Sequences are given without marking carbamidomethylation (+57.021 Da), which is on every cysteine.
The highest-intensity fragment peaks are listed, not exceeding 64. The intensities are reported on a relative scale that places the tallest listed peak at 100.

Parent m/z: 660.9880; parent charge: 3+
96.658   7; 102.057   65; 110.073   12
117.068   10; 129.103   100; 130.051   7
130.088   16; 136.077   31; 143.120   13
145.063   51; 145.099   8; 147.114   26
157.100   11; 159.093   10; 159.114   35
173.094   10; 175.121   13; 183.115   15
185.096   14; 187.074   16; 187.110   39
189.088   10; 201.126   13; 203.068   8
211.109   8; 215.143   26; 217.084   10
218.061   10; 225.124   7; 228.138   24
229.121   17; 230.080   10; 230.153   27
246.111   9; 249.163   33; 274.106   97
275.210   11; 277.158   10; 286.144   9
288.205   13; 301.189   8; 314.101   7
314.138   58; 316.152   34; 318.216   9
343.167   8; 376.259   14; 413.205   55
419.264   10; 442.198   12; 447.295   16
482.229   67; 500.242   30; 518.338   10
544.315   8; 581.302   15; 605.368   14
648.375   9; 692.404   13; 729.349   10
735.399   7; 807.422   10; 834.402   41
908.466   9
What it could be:
#1 (ac)-SGEVSVELNDTDSSAATKK selected as M+1 (65%)
#2 (ac)-SGEVSVELN(deam)DTDSSAATKK (25%)
The 1 Da shift has two readings: isotope or deamidation.
Neutral mass: 1979.942 Da (M+1 peak)
Labelled peaks, taking the likeliest candidate:
mz,ion
102.057,a1
129.103,y1-H2O
130.051,b1
130.088,y1-NH3
147.114,y1
187.074,b2
215.143,y4-H2O++
275.210,y2
376.259,y3
447.295,y4
518.338,y5
605.368,y6
692.404,y7
807.422,y8
908.466,y9

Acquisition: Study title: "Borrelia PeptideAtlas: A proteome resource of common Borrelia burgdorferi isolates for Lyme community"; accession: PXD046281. Derived from Borreliella burgdorferi. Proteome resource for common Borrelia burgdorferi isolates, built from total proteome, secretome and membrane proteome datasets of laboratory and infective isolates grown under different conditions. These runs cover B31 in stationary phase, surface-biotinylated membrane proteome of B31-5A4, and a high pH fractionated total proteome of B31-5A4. Sample conditions: strain: B31; time: stationary phase; method: Q Exactive.